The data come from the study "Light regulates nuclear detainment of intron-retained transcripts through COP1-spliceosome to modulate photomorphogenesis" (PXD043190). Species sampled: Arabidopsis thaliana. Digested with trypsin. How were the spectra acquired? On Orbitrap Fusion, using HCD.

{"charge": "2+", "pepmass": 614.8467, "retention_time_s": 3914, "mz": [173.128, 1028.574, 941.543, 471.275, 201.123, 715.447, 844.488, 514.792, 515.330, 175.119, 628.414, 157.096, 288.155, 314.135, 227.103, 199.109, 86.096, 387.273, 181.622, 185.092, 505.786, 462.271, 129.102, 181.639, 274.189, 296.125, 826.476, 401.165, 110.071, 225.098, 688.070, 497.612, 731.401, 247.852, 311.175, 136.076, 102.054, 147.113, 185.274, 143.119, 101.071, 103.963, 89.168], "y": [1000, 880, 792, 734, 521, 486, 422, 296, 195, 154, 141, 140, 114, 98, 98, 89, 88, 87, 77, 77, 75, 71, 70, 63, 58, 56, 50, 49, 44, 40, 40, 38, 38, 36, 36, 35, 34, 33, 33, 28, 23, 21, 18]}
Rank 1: TVSPESIQLVR
P(correct): 99%
PTMs: none; Chemical formula: C53H93N15O18; Monoisotopic mass: 1227.6823 Da; Precursor error: -2.8 ppm; Share of listed intensity explained: 91%; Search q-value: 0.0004; Neutral mass: 1227.679 Da; Peptide ends: one end was not made by the enzyme
Labelled peaks:
ion	m/z
y1	175.119
y2	274.189
y3	387.273
y4	515.330
y5	628.414
y6	715.447
y7	844.488
y8	941.543
y8++	471.275
y9	1028.574
y9++	514.792
b2	201.123
b3	288.155
y7-H2O	826.476
y8-H2O++	462.271
y9-H2O++	505.786
a2	173.128
int. SP-CO	157.096
int. SP	185.092
int. PE-CO	199.109
int. PE	227.103
int. SPE-H2O	296.125
int. SPE	314.135
int. SPES	401.165
immonium L/I	86.096
immonium Q	101.071
immonium E	102.054